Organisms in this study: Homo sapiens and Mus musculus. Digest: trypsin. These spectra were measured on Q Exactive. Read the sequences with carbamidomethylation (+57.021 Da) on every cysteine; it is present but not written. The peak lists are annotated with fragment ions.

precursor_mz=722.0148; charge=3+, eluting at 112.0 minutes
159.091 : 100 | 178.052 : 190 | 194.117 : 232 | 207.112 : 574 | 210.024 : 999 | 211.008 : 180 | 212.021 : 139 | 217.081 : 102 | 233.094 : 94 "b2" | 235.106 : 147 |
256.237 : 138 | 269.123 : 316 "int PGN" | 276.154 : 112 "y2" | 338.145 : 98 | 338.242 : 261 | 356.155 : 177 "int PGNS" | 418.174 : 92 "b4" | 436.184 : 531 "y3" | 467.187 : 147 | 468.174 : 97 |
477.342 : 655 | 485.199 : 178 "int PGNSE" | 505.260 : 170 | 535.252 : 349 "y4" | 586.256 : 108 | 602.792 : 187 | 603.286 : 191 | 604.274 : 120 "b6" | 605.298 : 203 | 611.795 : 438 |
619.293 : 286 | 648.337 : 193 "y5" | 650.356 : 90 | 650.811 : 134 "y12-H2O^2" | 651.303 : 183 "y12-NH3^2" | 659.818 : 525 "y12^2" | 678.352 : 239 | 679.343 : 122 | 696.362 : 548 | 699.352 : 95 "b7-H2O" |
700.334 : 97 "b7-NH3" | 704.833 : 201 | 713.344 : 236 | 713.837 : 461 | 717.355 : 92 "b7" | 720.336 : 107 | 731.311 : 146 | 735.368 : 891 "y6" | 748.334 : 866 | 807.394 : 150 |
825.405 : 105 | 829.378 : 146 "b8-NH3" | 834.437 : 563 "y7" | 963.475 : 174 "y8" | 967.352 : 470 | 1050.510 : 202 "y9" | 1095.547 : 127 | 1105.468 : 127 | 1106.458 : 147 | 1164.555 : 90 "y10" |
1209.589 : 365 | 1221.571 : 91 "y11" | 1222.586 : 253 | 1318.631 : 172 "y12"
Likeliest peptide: MTANSVLEPGNSEVSLVCEK
Confidence: almost certain
Chemical formula: C89H150N24O34S2
Theoretical neutral mass: 2163.0188 Da
Share of listed intensity explained: 35%
Taxon: Homo sapiens
Precursor neutral mass: 2163.023 Da